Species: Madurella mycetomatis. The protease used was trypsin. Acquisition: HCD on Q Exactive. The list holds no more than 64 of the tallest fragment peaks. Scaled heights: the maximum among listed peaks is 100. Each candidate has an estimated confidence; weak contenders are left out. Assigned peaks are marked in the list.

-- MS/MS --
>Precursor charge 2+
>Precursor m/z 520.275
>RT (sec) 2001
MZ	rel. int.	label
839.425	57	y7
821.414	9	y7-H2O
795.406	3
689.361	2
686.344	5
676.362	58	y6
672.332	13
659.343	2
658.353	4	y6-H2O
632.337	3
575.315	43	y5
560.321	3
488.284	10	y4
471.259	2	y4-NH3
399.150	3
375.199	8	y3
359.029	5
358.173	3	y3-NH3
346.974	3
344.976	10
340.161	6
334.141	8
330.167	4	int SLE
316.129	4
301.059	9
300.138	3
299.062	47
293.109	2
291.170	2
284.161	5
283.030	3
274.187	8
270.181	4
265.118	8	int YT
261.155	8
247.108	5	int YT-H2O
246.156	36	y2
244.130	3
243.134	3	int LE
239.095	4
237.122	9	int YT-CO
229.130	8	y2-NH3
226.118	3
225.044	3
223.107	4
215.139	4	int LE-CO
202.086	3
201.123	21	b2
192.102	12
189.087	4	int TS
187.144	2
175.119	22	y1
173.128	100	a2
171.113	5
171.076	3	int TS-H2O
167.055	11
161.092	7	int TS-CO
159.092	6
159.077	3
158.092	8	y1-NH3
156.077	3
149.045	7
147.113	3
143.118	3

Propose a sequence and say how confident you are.
SLYTSLEAR (prob. 0.99)

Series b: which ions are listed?
b2.

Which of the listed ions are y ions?
y1, y2, y3, y4, y5, y6 and y7.

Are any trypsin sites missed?
The peptide contains none.

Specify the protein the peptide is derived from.
Globin-sensor domain-containing protein (MMYC01_206306, A0A175VX62), residues 16 to 24.